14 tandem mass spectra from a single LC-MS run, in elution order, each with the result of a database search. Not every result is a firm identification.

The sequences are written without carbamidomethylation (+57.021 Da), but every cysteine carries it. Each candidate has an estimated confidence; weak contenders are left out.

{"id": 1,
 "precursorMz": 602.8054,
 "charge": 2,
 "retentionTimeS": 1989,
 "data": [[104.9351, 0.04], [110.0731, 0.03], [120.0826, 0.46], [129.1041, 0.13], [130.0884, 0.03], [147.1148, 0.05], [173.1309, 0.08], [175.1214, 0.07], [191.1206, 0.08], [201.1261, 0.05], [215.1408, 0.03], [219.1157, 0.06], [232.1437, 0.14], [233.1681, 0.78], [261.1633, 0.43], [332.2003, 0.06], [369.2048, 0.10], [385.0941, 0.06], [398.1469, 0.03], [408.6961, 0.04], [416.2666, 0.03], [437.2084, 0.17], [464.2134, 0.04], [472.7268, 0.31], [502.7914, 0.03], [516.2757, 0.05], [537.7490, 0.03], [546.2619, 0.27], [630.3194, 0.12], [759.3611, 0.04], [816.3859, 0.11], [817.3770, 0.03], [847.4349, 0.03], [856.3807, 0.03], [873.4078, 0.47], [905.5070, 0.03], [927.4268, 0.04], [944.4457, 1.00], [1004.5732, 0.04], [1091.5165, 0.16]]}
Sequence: IFAGGENFHGR
Confidence: secure
Chemical formula: C54H77N17O15 | Monoisotopic mass: 1203.5785 Da | Cleavages seen: 10 of 10 | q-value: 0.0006 | Neutral mass: 1203.596 Da | Stretches of unproven order: none
Fragment matches:
imm H 110.07
imm F 120.08
y1+ 175.12
internal FA-CO 191.12
internal FA 219.12
y2+ 232.14
a2+ 233.17
b2+ 261.16
b3+ 332.20
y3+ 369.20
y7++ 408.70
y8++ 437.21
y9-NH3++ 464.21
y9++ 472.73
y4+ 516.28
y10-NH3++ 537.75
y10++ 546.26
y5+ 630.32
y6+ 759.36
y7+ 816.39
y8-NH3+ 856.38
y8+ 873.41
y9-NH3+ 927.43
y9+ 944.45
y10+ 1091.52

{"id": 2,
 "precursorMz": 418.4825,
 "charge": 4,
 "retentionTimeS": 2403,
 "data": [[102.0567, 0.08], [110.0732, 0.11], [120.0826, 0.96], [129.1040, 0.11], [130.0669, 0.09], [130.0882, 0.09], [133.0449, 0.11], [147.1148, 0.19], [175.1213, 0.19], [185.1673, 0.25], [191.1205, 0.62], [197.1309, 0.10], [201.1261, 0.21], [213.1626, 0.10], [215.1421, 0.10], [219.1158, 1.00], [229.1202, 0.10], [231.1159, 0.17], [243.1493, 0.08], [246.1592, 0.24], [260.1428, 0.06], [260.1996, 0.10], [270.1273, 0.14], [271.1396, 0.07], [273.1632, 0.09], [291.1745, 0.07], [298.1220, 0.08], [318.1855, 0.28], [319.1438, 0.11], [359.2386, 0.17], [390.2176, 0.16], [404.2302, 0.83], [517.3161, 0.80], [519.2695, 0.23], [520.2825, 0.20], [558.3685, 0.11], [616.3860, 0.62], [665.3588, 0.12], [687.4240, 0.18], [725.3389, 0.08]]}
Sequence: no confident match
Neutral mass: 1669.901 Da

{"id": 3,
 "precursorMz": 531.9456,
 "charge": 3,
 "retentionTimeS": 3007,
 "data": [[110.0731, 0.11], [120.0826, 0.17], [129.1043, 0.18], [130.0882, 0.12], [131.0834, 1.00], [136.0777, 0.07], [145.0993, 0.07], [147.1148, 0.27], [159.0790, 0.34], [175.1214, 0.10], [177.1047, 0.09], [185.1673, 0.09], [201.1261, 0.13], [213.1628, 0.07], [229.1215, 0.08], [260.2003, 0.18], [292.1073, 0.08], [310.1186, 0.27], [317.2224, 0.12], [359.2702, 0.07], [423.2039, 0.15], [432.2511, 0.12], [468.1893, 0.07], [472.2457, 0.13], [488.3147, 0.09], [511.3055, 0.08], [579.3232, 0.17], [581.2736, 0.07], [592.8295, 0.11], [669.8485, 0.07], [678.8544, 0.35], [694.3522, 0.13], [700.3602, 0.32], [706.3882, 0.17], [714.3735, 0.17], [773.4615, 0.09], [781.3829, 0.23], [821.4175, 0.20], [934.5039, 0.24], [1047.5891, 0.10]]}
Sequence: KEDVIDISDFN(deam)GIK
Confidence: secure
Chemical formula: C70H112N16O26 | Monoisotopic mass: 1592.7934 Da | Cleavages seen: 9 of 13 | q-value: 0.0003 | From protein: Allantoate deiminase (allC, A0AAW9JR08) | Organism: Carnobacterium maltaromaticum | Neutral mass: 1592.815 Da | Stretches of unproven order: K1-V4, I5-D6
Fragment matches:
imm F 120.08
y1-H2O+ 129.10
y1-NH3+ 130.09
y1+ 147.11
y2+ 260.20
y3+ 317.22
y4+ 432.25
b4+ 472.25
y5+ 579.32
y6+ 694.35
b6+ 700.36
y7+ 781.38

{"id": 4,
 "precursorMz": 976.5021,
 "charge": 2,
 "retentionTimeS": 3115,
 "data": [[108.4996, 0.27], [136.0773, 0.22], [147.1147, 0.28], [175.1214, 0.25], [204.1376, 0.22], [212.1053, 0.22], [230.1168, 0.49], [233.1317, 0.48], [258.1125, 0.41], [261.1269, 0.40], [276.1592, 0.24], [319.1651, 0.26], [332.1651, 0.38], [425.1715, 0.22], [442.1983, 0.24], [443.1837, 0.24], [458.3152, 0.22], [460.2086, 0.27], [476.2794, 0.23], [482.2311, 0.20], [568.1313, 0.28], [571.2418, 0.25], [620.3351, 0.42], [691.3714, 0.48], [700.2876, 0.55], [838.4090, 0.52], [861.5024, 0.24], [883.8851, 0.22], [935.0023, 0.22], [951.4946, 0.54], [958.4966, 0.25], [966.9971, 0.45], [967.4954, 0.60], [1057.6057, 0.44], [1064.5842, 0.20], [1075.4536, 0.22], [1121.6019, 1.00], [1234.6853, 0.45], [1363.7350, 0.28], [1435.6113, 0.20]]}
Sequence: QTTEQELGLLM(ox)AGSSLEK isolated at M+1
Confidence: secure
Chemical formula: C81H139N21O32S | Monoisotopic mass: 1949.9616 Da | Cleavages seen: 13 of 17 | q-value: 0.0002 | From protein: ABC transporter ATP-binding protein (RAK27_09340, A0AAW9K6I4) | Organism: Carnobacterium maltaromaticum | Neutral mass: 1950.990 Da (M+1 peak) | Stretches of unproven order: Q1-T2, T3-E4, G13-S14, S15-L16
Fragment matches:
y1+ 147.11
b2-H2O+ 212.11
b2+ 230.12
internal EQ 258.11
y2+ 276.16
b4-H2O+ 442.20
b4-NH3+ 443.18
b4+ 460.21
y4+ 476.28
b5-NH3+ 571.24
y6+ 620.34
y7+ 691.37
b6-NH3+ 700.29
y8+ 838.41
y9+ 951.49
p-H2O++ 967.00
p-NH3++ 967.50
y11-CH4SO+ 1057.61
y10+ 1064.58
y11+ 1121.60
y12+ 1234.69
y13+ 1363.74

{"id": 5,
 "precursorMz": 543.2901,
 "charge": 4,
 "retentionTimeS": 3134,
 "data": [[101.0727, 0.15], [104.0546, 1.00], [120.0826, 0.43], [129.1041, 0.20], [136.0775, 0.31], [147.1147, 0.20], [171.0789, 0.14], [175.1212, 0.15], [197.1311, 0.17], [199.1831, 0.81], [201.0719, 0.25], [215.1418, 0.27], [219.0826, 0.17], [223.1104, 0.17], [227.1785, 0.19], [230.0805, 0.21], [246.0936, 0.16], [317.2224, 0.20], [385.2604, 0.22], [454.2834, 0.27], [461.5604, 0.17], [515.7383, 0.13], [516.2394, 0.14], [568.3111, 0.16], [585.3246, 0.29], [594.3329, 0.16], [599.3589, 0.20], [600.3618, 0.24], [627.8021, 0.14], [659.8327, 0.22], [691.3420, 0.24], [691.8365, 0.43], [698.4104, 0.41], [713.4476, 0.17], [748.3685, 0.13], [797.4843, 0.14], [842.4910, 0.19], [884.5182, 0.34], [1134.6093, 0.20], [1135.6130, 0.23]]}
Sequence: none found
Neutral mass: 2169.131 Da

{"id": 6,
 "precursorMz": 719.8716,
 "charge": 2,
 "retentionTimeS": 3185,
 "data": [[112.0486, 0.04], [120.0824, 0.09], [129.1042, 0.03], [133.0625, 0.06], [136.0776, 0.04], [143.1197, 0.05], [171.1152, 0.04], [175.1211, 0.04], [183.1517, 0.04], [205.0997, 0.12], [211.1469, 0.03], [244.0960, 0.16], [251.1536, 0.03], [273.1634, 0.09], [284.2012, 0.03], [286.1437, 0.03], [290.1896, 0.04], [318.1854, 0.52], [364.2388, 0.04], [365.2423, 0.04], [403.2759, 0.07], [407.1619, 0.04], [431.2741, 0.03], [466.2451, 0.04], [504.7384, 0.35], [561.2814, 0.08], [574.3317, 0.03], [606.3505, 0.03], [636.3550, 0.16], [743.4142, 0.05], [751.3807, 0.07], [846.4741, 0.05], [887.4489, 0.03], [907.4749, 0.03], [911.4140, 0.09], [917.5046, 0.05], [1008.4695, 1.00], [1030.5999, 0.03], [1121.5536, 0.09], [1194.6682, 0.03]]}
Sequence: FGILPCDGIYQR
Confidence: secure
Chemical formula: C65H99N17O18S | Monoisotopic mass: 1437.7075 Da | Cleavages seen: 8 of 11 | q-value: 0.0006 | From protein: Peptidoglycan binding-like domain-containing protein (BN424_mp0034, A0A1Z5AWZ8) | Organism: Carnobacterium maltaromaticum | Neutral mass: 1437.729 Da | Stretches of unproven order: F1-G2, G8-I9, Y10-Q11
Fragment matches:
imm F 120.08
imm Y 136.08
internal GI-CO 143.12
internal GI 171.12
y1+ 175.12
internal LP-CO 183.15
b2+ 205.10
internal LP 211.15
internal GIL 284.20
internal DGI 286.14
a3+ 290.19
b3+ 318.19
a4+ 403.28
b4+ 431.27
y3+ 466.25
y8++ 504.74
y9++ 561.28
y5+ 636.36
y6+ 751.38
y7+ 911.41
y8+ 1008.47
y9+ 1121.55

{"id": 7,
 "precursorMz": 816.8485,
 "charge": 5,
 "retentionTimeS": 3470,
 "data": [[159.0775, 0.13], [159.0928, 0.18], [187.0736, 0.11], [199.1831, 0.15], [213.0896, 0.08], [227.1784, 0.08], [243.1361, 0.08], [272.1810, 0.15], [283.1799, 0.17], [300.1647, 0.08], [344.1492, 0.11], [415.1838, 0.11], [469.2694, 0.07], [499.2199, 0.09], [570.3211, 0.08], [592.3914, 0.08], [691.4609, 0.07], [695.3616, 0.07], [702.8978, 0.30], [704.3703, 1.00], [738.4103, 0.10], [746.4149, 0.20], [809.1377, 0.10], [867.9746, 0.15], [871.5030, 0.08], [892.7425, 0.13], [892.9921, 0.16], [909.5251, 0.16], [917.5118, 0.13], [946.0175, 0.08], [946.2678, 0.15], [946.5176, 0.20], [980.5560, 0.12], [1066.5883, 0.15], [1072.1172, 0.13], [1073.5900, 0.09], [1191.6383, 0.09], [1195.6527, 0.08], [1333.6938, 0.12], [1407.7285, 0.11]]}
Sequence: N(deam)AIDVGSRPWGESVWPGKPVLVGSVSPAGISGALANHQIR
Confidence: probable
Chemical formula: C182H287N53O54 | Monoisotopic mass: 4079.1341 Da | Cleavages seen: 10 of 39 | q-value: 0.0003 | From protein: NAD(P)H-dependent oxidoreductase (RAK27_02740, A0AAW9JMD9) | Organism: Carnobacterium maltaromaticum | Neutral mass: 4079.206 Da | Stretches of unproven order: N1-A2, I3-D4, V5-W15, P16-K18, P19-L21, G23-V25, P27-I30, S31-L34, A35-R40
Fragment matches:
a2+ 159.08
imm W 159.09
b2+ 187.07
internal PGK 283.18
b4+ 415.18
internal PGKPVL 592.39
y14++ 702.90
y6+ 738.41
y15++ 746.41
y25+++ 809.14
y18++ 867.97
y19++ 917.51
y10+ 1066.59
y22++ 1072.12

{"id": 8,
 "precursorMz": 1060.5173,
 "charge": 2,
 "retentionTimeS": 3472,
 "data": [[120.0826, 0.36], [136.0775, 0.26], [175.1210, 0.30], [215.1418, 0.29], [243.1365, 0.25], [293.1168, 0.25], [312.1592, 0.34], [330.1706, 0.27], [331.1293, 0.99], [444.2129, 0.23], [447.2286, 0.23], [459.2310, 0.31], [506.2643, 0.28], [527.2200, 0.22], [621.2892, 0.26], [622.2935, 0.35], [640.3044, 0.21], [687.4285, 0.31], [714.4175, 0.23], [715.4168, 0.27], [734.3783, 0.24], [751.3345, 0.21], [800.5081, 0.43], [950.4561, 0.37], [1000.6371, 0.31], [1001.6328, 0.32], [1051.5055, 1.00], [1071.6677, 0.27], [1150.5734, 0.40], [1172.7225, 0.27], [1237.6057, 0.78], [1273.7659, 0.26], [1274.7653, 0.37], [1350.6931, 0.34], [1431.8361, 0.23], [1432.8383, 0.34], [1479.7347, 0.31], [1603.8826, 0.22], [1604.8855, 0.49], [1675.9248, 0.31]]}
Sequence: ELSFYELSVTSELDNSTGK isolated at M+1
Confidence: secure
Chemical formula: C92H143N21O36 | Monoisotopic mass: 2118.0005 Da | Cleavages seen: 11 of 18 | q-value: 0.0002 | From protein: phosphomevalonate kinase (RAK27_09905, A0AAW9K455) | Organism: Carnobacterium maltaromaticum | Neutral mass: 2119.020 Da (M+1 peak) | Stretches of unproven order: E1-L2, F4-Y5, S11-E12, N15-K19
Fragment matches:
imm F 120.08
imm Y 136.08
a2+ 215.14
b2+ 243.14
internal YE 293.12
b3-H2O+ 312.16
b3+ 330.17
b4-H2O+ 459.23
y5+ 506.26
internal SFYE 527.22
y6+ 621.29
b5-H2O+ 622.29
b5+ 640.30
y7+ 734.38
b6-H2O+ 751.33
y9+ 950.46
y10+ 1051.51
y11+ 1150.57
y12+ 1237.61
y13+ 1350.69
y14+ 1479.73

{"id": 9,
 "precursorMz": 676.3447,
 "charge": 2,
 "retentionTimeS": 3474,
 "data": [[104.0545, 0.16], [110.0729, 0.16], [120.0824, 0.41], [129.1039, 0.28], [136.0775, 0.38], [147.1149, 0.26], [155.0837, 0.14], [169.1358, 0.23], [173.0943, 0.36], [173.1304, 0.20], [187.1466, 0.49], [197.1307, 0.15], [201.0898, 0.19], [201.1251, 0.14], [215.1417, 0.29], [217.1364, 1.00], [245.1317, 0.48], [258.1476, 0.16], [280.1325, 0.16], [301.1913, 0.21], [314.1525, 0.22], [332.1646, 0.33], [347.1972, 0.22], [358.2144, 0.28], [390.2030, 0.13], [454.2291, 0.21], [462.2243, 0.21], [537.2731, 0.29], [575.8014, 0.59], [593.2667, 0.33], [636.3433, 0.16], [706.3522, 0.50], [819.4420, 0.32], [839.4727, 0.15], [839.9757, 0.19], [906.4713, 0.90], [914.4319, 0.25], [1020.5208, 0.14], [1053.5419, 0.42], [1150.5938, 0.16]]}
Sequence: EAPFSLLMDAEK isolated at M+1
Confidence: secure
Chemical formula: C60H95N13O20S | Monoisotopic mass: 1349.6537 Da | Cleavages seen: 9 of 11 | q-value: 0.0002 | From protein: ATP-dependent helicase/nuclease subunit A (addA, A0AAW9JRN0) | Organism: Carnobacterium maltaromaticum | Neutral mass: 1350.675 Da (M+1 peak) | Stretches of unproven order: E1-A2, A10-E11
Fragment matches:
imm M 104.05
imm F 120.08
y1-H2O+ 129.10
y1+ 147.11
a2+ 173.09
internal SL-CO 173.13
b2+ 201.09
internal SL 201.13
internal PF-CO 217.14
internal PF 245.13
y2-H2O+ 258.15
b3-H2O+ 280.13
internal PFS-H2O 314.15
internal PFS 332.16
y3+ 347.20
y4+ 462.22
y10++ 575.80
y5+ 593.27
y6+ 706.35
y7+ 819.44
y8+ 906.47
y9+ 1053.54
y10+ 1150.59

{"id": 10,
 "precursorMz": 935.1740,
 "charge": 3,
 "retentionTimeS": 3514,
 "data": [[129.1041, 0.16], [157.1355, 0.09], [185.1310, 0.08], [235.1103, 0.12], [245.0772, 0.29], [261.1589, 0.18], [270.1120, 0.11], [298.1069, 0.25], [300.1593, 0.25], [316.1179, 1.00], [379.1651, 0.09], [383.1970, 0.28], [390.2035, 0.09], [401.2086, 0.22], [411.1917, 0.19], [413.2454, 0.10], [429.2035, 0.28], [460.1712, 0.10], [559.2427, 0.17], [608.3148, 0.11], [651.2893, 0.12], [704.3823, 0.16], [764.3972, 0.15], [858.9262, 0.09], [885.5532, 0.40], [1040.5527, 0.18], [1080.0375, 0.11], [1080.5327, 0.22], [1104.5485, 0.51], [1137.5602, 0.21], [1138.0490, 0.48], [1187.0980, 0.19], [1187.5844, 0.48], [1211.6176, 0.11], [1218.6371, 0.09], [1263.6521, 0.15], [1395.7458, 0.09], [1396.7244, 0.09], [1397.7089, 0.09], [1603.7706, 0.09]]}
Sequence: LGEIITPHGTFQTPM(ox)FMPVGTLATVK isolated at M+1
Confidence: uncertain
Runners-up: LGEIITPHGTFQTPMFM(ox)PVGTLATVK isolated at M+1 - outside chance
Neutral mass: 2802.500 Da (M+1 peak)
Fragment matches, assuming the first:
y1-H2O+ 129.10
b3+ 300.16
b4+ 413.25
y13++ 704.38
y9+ 885.55
b13+ 1395.75

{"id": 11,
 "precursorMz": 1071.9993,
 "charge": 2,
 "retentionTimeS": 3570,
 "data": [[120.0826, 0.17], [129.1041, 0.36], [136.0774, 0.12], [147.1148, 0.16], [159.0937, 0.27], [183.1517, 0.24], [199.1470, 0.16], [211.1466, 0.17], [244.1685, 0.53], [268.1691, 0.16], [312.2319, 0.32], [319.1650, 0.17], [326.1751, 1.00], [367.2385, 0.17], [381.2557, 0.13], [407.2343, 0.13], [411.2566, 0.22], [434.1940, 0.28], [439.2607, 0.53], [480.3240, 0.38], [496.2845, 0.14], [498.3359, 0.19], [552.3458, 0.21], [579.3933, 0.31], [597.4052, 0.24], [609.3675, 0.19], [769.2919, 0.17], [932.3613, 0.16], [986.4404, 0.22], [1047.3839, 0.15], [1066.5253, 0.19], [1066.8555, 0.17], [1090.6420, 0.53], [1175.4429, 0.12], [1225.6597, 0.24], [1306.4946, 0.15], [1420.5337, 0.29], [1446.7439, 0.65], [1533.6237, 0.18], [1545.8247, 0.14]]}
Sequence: WGDDFGSPHETFIASSFDK
Confidence: uncertain
Neutral mass: 2141.984 Da
Fragment matches:
imm F 120.08
y1+ 147.11
imm W 159.09

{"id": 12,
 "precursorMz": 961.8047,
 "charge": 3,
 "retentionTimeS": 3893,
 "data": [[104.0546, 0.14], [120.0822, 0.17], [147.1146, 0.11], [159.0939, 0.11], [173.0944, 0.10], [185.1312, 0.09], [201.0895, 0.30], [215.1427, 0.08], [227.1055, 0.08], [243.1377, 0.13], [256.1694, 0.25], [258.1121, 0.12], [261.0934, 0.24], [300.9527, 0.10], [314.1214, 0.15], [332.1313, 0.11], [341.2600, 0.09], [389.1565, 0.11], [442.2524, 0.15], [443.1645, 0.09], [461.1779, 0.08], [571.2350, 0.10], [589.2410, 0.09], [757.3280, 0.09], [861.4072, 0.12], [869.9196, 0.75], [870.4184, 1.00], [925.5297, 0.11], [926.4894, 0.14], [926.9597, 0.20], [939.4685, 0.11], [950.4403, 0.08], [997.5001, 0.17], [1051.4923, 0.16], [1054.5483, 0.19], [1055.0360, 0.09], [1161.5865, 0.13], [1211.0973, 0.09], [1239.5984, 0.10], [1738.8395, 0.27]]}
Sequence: EAMEQWLAAIPEFNTVTHNEEFFK isolated at M+2
Confidence: probable
Chemical formula: C132H189N31O40S | Monoisotopic mass: 2880.3429 Da | Cleavages seen: 9 of 23 | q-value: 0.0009 | From protein: ABC transporter ATP-binding protein (RAK27_03775, A0AAW9K027) | Organism: Carnobacterium maltaromaticum | Neutral mass: 2882.392 Da (M+2 peak) | Stretches of unproven order: E1-A2, W6-L7, A8-I10, P11-V16, H18-F23
Fragment matches:
imm M 104.05
imm F 120.08
y1+ 147.11
imm W 159.09
a2+ 173.09
internal LA 185.13
b2+ 201.09
internal PE 227.11
internal LAA 256.17
internal EQ 258.11
internal ME 261.09
b3-H2O+ 314.12
b3+ 332.13
internal MEQ 389.16
internal WLAA 442.25
b4-H2O+ 443.16
b4+ 461.18
b5-H2O+ 571.24
b5+ 589.24
y14-NH3++ 861.41
y14++ 869.92
y14++ isotope 870.42
y7+ 950.44
y17++ 997.50
y8+ 1051.49
y20++ 1211.10
y14+ 1738.84

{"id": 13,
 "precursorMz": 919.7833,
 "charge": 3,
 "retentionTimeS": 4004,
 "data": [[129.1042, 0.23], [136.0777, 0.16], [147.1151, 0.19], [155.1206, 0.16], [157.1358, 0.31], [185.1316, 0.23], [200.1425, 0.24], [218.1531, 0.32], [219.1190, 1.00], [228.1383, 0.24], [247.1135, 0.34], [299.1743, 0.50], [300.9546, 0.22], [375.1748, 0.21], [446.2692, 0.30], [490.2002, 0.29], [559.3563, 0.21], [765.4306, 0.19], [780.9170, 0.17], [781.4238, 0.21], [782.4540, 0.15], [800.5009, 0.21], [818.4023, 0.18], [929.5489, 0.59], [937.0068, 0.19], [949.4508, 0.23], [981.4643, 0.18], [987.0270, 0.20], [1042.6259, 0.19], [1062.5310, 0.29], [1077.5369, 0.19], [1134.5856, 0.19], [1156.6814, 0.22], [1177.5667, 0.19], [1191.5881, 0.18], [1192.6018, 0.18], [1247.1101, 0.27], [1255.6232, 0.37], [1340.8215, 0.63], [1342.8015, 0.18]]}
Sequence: M(ox)VQDIETNIDKLYDLMQDEIDAK isolated at M+1
Confidence: probable
Chemical formula: C117H190N28O44S2 | Monoisotopic mass: 2755.2932 Da | Cleavages seen: 11 of 22 | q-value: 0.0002 | From protein: Septation ring formation regulator EzrA (ezrA, A0AAW9JUH8) | Organism: Carnobacterium maltaromaticum | Neutral mass: 2756.328 Da (M+1 peak) | Stretches of unproven order: M1-V2, E6-Y13, Q17-E19, I20-D21
Fragment matches:
y1-H2O+ 129.10
imm Y 136.08
y1+ 147.12
y2-H2O+ 200.14
y2+ 218.15
a2+ 219.12
b2+ 247.11
b3+ 375.17
y4+ 446.27
b4+ 490.20
y7+ 818.40
y8+ 949.45
y9+ 1062.53
y18++ 1077.54
y10+ 1177.57
y20++ 1191.59
y21-NH3++ 1247.11
y21++ 1255.62

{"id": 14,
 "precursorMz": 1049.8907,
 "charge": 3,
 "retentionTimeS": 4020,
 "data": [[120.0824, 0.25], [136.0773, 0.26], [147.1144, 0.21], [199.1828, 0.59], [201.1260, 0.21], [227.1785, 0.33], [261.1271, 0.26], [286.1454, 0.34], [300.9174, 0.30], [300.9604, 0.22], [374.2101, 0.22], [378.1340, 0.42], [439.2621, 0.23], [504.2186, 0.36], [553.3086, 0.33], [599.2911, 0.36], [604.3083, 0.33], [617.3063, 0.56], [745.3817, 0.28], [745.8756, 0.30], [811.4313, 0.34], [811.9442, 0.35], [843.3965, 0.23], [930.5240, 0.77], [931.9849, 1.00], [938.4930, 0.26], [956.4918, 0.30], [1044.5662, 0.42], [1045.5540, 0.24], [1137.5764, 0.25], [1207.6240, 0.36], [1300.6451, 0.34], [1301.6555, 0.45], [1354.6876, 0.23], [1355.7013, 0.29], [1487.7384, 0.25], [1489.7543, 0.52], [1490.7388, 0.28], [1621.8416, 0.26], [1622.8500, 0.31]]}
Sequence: MATEALPEIP(ox)VEINPGLFYNPSQAGLVMK isolated at M+2
Confidence: favoured
Runners-up: MATEALPEIPVEINP(ox)GLFYNPSQAGLVMK isolated at M+2 - outside chance
From protein: Transporter substrate-binding domain-containing protein (RAK27_02715, A0AAW9K2A5) | Organism: Carnobacterium maltaromaticum | Neutral mass: 3146.650 Da (M+2 peak)
Fragment matches, assuming the first:
imm F 120.08
imm Y 136.08
y1+ 147.11
y2-NH3+ 261.13
b5+ 504.22
b6-H2O+ 599.29
y11++ 604.31
b6+ 617.31
y15++ 811.43
b8+ 843.40
y9+ 930.52
b9-H2O+ 938.49
b9+ 956.49
y10+ 1044.57
y11+ 1207.62
y12+ 1354.69
y12+ isotope 1355.70
b15+ 1621.84
b15+ isotope 1622.85

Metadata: Experimental condition: material: bacterial cells; medium: meat simulation medium; time: exponential growth phase. Proteins were subjected to digestion with trypsin. Mass spectrometer: Q Exactive HF-X. Fragmentation method: HCD.